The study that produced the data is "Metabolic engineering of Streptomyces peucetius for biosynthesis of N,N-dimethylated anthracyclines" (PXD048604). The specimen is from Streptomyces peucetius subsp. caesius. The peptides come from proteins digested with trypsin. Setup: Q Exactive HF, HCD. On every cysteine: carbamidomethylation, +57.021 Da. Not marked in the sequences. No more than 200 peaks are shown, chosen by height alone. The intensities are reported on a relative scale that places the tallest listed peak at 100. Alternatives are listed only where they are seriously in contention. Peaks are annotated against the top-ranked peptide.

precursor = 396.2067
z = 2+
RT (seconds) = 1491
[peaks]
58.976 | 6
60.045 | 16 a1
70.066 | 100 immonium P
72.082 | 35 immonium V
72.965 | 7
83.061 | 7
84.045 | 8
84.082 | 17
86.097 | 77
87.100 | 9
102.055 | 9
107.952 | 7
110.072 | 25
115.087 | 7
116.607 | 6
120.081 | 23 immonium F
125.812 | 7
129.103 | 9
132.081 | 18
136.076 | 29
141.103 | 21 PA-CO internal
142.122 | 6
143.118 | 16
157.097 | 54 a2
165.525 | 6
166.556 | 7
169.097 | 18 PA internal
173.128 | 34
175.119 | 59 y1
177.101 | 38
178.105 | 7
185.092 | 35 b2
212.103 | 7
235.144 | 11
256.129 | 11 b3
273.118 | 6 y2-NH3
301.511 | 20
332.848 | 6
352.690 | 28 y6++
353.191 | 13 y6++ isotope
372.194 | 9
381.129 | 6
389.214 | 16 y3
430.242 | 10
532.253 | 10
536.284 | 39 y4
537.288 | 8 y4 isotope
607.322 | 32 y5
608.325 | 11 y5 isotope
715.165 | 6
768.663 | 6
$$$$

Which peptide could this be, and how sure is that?
SPAFVDR (0.98)

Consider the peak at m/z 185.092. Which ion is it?
The peak at m/z 185.092 is b2: the first 2 residues (SP), charge 1+.

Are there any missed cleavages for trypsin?
Zero.

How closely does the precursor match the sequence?
Since the calculated m/z is 396.2060, the error works out to +1.9 ppm.